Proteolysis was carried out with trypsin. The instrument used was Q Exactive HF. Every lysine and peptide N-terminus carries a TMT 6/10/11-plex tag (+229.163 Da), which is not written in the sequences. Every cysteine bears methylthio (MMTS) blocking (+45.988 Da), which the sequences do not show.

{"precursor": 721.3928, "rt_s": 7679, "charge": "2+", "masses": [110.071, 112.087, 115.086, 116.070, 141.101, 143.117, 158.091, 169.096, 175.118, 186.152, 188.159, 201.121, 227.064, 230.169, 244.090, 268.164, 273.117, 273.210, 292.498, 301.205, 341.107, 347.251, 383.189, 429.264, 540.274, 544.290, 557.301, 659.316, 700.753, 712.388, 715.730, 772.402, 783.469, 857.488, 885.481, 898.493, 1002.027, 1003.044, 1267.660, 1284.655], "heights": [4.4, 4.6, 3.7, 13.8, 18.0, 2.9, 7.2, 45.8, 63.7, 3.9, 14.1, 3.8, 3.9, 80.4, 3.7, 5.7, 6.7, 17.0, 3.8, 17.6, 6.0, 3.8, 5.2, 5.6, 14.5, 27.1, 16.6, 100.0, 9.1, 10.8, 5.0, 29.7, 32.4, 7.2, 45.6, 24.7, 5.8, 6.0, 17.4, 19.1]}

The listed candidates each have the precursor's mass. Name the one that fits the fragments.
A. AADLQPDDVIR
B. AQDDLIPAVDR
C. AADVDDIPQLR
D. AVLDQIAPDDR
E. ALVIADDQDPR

Answer: B
b and y ions with a match: 3 for A, 11 for B, 3 for C, 3 for D and 3 for E.

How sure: firm
Ion assignments: 659.316 (b4); 230.169 (whole tag); 175.118 (y1); 169.096 (int PA); 885.481 (b6); 783.469 (y7); 772.402 (b5); 544.290 (b3); 898.493 (y8); 141.101 (int PA-CO); 301.205 (b1); 1267.660 (b10); 273.210 (a1); 557.301 (y5); 540.274 (y5-NH3); 712.388 (p-H2O++); 158.091 (y1-NH3); 857.488 (a6); 273.117 (y2-NH3); 268.164 (int PAV); 429.264 (b2); 383.189 (int PAVD); 112.087 (Imm-R-NH3); 244.090 (int QD)